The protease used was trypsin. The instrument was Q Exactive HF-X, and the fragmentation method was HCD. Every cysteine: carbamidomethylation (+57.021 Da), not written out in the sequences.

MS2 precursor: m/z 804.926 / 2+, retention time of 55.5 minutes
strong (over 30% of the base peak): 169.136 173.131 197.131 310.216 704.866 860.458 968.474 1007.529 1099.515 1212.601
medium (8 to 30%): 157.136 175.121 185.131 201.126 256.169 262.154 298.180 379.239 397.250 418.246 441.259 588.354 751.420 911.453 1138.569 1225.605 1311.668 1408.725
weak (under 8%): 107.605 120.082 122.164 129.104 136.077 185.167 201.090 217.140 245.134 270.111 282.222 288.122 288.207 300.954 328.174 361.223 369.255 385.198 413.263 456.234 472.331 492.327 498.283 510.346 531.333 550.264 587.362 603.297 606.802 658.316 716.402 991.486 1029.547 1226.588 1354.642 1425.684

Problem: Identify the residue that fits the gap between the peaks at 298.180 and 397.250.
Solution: The spacing comes out at 99.070. That corresponds to valine (V), residue mass 99.068.

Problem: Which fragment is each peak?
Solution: y1+ +R at 175.121, y2+ +S at 262.154, y3+ +V at 361.223, y4+ +G at 418.246, y5+ +I at 531.333, y6+ +G at 588.354, y7+ +Y at 751.420, y8+ +C at 911.453, y8++ at 456.234, y9+ +G at 968.474, y10+ +M at 1099.515, y10++ at 550.264, y11+ +I at 1212.601, y11++ at 606.802, y12+ +V at 1311.668, y13+ +P at 1408.725, y13++ at 704.866, b2+ +SI at 201.126, b3+ +P at 298.180, b4+ +V at 397.250, b4-H2O+ at 379.239, b5-H2O+ at 492.327, a2+ at 173.131, a4+ at 369.255, int(PV-CO) at 169.136, int(PV) at 197.131, int(IM-CO) at 217.140, int(IM) at 245.134, int(IPV) at 310.216, int(PVIM) at 441.259, int(PVIMG) at 498.283, int(PVIMGC) at 658.316, imm(Y) at 136.077

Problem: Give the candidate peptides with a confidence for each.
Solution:
  SIPVIMGCYGIGVSR | 0.99

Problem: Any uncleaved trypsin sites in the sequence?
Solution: No site was missed.

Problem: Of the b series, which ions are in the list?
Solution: b2, b3 and b4.